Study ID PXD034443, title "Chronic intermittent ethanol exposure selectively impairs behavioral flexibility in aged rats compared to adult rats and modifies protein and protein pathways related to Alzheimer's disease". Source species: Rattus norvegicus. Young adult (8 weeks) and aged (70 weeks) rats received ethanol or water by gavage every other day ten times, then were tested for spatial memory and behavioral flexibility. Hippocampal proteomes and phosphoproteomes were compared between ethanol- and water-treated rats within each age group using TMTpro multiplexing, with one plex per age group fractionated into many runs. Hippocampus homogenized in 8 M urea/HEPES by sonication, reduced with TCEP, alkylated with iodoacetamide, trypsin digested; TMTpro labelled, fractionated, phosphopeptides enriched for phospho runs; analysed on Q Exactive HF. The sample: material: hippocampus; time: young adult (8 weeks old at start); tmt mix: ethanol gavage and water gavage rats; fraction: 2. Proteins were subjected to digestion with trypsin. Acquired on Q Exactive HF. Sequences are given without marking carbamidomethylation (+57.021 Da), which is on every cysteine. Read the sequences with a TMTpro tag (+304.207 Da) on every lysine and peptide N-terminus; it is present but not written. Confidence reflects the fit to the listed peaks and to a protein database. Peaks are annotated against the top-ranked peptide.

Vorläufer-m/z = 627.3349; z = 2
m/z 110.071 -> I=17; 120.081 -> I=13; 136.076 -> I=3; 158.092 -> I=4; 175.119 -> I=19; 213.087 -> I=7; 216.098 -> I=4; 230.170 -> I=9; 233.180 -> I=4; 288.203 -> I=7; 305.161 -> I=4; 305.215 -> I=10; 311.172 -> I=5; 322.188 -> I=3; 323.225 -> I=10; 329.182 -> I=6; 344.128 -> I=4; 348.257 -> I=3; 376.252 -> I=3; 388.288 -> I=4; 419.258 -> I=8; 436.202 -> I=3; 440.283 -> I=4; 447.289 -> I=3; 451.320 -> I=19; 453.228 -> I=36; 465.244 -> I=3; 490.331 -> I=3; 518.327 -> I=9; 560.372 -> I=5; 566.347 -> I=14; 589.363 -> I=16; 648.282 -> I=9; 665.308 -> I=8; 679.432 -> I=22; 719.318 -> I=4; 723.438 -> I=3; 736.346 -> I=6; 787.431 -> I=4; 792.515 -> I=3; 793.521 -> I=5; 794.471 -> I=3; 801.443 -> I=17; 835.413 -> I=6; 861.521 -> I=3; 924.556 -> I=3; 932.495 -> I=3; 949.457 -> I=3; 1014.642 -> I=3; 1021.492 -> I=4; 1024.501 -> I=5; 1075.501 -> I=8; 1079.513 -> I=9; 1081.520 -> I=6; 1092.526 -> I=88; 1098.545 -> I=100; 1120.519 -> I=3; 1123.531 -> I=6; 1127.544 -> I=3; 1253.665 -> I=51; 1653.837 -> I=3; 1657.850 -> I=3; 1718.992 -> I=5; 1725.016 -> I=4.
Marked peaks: 175.119 [y1 +R], 322.188 [y2 +F], 453.228 [y3 +M], 665.308 [y5 +PD], 736.346 [y6 +A], 835.413 [y7 +V], 419.258 [b1 +N], 518.327 [b2 +V], 589.363 [b3 +A], 801.443 [b5 +PD], 158.092 [y1-NH3], 305.161 [y2-NH3], 436.202 [y3-NH3], 648.282 [y5-NH3], 719.318 [y6-NH3], 490.331 [a2], 1253.665 [p], 344.128 [internal PDM], 120.081 [immonium F], 305.215 [intact tag]
Candidates:
1. NVAPDMFR (prob. 99%)
Mods: only the fixed ones
Molecular formula: C49[13C]7H89N13[15N]2O15S
Calculated monoisotopic mass: 1252.6559 Da
Share of listed intensity explained: 35%
Cleavages seen: 6 of 7
Protein: Peptidylglycine alpha-amidating monooxygenase (Pam, P14925)
Residues: 337-344
Observed mass: 1252.655 Da
Order taken from the database: P4-D5